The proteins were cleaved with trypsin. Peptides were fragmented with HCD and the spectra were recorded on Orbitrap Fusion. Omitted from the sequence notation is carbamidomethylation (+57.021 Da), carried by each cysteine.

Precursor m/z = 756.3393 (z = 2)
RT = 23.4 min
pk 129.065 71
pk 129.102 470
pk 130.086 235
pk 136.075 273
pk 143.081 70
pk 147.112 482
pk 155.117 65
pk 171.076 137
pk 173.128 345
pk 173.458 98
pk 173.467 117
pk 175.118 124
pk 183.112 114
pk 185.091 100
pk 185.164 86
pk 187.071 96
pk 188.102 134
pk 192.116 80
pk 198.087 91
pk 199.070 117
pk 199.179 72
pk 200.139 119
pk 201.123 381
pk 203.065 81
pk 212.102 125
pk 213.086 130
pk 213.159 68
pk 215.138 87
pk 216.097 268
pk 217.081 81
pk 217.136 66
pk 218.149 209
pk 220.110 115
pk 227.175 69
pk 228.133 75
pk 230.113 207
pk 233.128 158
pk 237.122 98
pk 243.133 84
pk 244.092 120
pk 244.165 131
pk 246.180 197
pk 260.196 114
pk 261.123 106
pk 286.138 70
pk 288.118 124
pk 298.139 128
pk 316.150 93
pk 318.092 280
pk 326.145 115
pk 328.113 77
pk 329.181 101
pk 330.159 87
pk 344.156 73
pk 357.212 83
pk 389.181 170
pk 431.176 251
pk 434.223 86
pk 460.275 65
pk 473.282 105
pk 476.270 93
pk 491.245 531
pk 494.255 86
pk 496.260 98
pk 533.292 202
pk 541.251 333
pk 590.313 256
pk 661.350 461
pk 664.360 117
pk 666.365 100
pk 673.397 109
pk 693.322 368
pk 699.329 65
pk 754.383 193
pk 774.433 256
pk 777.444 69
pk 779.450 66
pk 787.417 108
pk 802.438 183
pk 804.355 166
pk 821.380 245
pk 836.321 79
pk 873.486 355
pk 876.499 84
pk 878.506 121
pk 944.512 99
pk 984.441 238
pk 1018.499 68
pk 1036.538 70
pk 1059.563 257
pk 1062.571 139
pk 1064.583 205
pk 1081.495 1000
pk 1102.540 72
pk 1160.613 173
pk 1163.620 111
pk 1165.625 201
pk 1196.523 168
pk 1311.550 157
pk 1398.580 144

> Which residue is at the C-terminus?
Lysine, written K.

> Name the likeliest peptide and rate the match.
{"LSDDPYQCGTEVK": 0.99}

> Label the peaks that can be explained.
129.102: y1-H2O, 130.086: y1-NH3, 136.075: imm. Y, 147.112: y1, 173.128: a2, 183.112: b2-H2O, 201.123: b2, 246.180: y2, 288.118: int GTE, 298.139: b3-H2O, 316.150: b3, 318.092: int SDD, 328.113: int DDP, 357.212: y3-H2O, 389.181: int PYQ, 431.176: b4, 476.270: y4, 533.292: y5, 541.251: y9++, 693.322: y6, 804.355: y7-NH3, 821.380: y7, 984.441: y8, 1081.495: y9, 1196.523: y10, 1311.550: y11, 1398.580: y12

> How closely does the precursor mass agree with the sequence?
From the calculated m/z, 756.3378, an error of +2.0 ppm follows.